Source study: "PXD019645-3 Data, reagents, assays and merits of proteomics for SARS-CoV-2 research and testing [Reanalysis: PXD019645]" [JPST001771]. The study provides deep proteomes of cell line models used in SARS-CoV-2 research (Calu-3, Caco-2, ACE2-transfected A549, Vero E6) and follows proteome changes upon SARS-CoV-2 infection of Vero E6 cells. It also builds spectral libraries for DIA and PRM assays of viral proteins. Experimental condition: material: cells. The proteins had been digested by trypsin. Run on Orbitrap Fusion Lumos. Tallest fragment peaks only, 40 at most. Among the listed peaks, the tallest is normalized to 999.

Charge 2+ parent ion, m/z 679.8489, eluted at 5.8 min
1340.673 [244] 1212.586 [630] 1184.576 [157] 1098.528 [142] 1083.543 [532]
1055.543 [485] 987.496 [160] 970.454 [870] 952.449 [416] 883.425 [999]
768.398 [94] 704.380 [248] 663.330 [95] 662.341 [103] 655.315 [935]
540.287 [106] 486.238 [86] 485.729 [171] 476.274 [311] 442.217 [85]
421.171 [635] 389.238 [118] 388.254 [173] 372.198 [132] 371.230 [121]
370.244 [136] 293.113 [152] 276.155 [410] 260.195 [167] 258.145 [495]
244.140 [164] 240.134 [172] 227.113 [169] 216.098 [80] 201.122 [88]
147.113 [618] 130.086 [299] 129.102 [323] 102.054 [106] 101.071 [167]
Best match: SRQPADLDSLEK, probability 99%
Modifications: none
Error: -0.4 ppm
Share of listed intensity explained: 81%
Bond coverage: 9 of 11
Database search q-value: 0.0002
Measured neutral mass: 1357.683 Da
Residues whose order the peaks leave open: S1-R2, P4-A5
Annotation: 883.43 -> b8, 655.32 -> b6, 970.45 -> b9, 1212.59 -> b11, 147.11 -> y1, 1083.54 -> b10, 258.15 -> y2-H2O, 1055.54 -> a10, 952.45 -> b9-H2O, 276.16 -> y2, 129.10 -> y1-H2O, 476.27 -> y4, 130.09 -> y1-NH3, 704.38 -> y6, 485.73 -> b9++, 227.11 -> b2-NH3, 101.07 -> imm Q, 244.14 -> b2, 987.50 -> y9, 1098.53 -> y10-NH3, 372.20 -> b3, 371.23 -> y3-H2O, 389.24 -> y3, 102.05 -> imm E, 540.29 -> b5, 768.40 -> b7, 201.12 -> int SL, 442.22 -> b8++